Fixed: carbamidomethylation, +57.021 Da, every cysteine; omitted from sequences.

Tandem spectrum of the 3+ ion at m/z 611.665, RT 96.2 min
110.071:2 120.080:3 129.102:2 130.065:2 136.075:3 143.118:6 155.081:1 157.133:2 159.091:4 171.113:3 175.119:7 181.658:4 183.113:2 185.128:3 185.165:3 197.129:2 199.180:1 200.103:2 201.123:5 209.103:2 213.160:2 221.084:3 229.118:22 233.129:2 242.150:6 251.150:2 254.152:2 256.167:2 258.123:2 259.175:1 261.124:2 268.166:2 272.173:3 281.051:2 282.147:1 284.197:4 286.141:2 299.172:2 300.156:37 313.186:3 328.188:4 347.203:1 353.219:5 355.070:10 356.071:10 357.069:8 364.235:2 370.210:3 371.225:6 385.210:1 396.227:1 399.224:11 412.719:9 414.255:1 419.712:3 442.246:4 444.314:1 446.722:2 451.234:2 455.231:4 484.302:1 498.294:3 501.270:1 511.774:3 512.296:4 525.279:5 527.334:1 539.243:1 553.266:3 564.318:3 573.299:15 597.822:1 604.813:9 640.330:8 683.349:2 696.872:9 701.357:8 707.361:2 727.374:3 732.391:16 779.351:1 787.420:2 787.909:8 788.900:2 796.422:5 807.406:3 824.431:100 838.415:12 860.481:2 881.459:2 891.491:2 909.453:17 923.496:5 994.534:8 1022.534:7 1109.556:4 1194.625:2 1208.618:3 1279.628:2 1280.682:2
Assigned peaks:
110.071 → imm. H
159.091 → imm. W
175.119 → y1
242.150 → b3
256.167 → int ALA
299.172 → int GLQ
313.186 → int LQA
347.203 → y3
370.210 → b4
419.712 → y7^2
442.246 → int ALAW
455.231 → y8^2
511.774 → y9^2
573.299 → y5
604.813 → y10^2
640.330 → y11^2
683.349 → y6-H2O
696.872 → y12^2
701.357 → y6
732.391 → y13^2
787.420 → y14-H2O^2
787.909 → y14-NH3^2
796.422 → y14^2
838.415 → y7
909.453 → y8
1022.534 → y9
1208.618 → y10
Peptide: AGLQALAWIAHQPEATR, probability 0.99
Mods: none
Theoretical neutral mass: 1831.9693 Da
Matched intensity: 31%
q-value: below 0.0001
From protein: UDP-N-acetylmuramoyl-tripeptide--D-alanyl-D-alanine ligase (murF, P9WJL1)
Species: Mycobacterium tuberculosis
Measured neutral mass: 1831.973 Da
Stretches of unproven order: A1-L3, P13-E14, A15-T16
Likely co-fragmented peptide: LDAVPYLFER, 2+, precursor 611.83. Ions: b2 229.118, b3 300.156, b4 399.224, y5 727.374, y6 824.431, y7 923.496, y8 994.534, y9 1109.556

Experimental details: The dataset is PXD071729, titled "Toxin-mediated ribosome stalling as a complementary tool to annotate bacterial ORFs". The sample under study is from Mycobacterium tuberculosis H37Rv. The digesting enzyme was trypsin. Instrument for these spectra: Orbitrap Eclipse.